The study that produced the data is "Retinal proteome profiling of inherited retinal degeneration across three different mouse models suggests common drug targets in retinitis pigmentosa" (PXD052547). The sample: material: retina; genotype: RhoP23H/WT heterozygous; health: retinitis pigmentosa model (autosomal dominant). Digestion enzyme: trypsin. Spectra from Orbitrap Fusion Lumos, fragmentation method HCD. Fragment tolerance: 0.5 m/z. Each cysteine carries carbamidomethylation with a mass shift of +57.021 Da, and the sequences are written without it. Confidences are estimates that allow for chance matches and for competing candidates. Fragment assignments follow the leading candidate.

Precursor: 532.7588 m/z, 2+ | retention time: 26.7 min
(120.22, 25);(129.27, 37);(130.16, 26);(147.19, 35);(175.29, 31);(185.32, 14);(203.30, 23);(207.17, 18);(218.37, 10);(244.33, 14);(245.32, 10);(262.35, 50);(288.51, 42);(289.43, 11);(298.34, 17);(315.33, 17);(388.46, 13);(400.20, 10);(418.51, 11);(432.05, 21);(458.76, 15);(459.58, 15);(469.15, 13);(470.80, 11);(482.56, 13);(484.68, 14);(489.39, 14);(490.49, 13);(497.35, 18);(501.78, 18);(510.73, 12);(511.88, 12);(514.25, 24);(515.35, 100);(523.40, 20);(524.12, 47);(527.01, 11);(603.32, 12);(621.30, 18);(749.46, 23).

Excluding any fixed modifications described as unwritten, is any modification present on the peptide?
No modifications to list.

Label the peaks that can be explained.
147.19: y1 +K; 262.35: y2 +D; 621.30: y5 +EDD; 749.46: y6 +K; 432.05: y7++ +L; 482.56: y8++ +T; 203.30: b2 +TT; 129.27: y1-H2O; 603.32: y5-H2O; 298.34: b3-H2O; 175.29: a2; 524.12: prec-H2O++

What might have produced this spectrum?
TTLKEDDDK
Posterior probability: 0.99

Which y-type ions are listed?
y1, y2, y5, y6, y7 and y8.

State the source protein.
Cytoskeleton-associated protein 5 (Ckap5, A2AGT5), residues 1148 to 1156.

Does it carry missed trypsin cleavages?
1 left uncut: after K4.

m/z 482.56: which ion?
Peak at m/z 482.56, assigned y8++: the last 8 residues (TLKEDDDK), charge 2+.